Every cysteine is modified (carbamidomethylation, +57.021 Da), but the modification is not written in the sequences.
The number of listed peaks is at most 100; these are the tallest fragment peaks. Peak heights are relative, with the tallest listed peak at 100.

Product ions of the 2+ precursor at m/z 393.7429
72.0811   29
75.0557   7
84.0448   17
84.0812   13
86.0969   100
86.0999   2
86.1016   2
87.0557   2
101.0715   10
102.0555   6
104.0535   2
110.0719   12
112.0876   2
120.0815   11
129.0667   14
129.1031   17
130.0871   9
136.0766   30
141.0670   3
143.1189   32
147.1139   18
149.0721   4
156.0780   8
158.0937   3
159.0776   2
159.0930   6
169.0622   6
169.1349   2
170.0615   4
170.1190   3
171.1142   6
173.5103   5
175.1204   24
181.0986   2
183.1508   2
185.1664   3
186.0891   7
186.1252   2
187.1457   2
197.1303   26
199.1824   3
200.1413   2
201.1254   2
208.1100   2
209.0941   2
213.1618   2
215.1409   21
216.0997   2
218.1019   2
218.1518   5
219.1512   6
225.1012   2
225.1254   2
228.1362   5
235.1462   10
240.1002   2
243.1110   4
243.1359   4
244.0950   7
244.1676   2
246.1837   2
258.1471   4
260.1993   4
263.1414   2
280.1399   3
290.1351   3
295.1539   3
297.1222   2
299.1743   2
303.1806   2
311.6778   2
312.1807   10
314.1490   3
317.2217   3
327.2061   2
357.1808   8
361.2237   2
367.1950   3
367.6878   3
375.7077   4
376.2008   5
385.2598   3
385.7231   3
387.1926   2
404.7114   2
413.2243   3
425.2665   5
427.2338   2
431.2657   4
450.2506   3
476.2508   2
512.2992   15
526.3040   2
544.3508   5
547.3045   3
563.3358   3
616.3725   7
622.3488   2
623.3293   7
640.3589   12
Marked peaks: 72.0811 is imm V; 84.0448 is imm E-H2O; 84.0812 is imm K-NH3; 86.0969 is imm L/I; 87.0557 is imm N; 102.0555 is imm E; 129.1031 is y1-H2O; 130.0871 is y1-NH3; 143.1189 is a2; 147.1139 is y1; 171.1142 is b2; 260.1993 is y2; 357.1808 is int. NEL; 616.3725 is y5
What it could be: {"AVNELIK": "very low, 30%", "EILNVAK": "very low, 20%"}
Observed mass: 785.471 Da

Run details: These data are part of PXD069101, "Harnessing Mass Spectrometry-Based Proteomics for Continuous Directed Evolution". Sample origin: Saccharomyces cerevisiae. Proteolysis was carried out with trypsin. Fragmentation used: HCD.